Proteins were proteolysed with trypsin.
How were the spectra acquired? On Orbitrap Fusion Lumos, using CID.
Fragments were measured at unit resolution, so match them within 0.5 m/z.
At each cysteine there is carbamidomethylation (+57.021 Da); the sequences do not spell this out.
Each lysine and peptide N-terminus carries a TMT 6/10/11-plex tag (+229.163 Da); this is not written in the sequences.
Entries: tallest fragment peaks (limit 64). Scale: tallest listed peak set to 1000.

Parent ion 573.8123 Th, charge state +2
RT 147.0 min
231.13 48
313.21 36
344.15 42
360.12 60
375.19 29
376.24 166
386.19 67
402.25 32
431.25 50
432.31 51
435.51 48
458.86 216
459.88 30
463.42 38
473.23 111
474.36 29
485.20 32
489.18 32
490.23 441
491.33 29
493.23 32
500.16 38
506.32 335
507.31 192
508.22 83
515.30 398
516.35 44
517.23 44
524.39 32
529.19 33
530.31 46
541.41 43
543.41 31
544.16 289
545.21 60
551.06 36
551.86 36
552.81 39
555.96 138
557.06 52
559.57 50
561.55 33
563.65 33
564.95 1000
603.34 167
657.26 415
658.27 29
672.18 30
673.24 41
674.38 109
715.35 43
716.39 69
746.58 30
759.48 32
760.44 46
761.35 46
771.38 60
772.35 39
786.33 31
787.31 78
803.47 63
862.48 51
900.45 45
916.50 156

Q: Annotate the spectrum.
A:
376.24: y(3)
490.23: y(4)
603.34: y(5)
716.39: y(6)
803.47: y(7)
344.15: b(1)
431.25: b(2)
544.16: b(3)
657.26: b(4)
771.38: b(5)
900.45: b(6)
473.23: y(4)-NH3
564.95: p-H2O(2+)
474.36: y(4)-NH3 isotope
491.33: y(4) isotope
545.21: b(3) isotope
658.27: b(4) isotope
772.35: b(5) isotope

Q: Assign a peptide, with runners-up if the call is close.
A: NSLLNEDL
Estimated probability: 0.99
Lower-ranked matches: none close

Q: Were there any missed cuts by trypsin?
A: It has none.

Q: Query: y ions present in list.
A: y3, y4, y5, y6 and y7.

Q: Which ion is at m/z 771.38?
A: The ion b(5) gives the peak at m/z 771.38; it corresponds to the first 5 residues (NSLLN), charge 1+.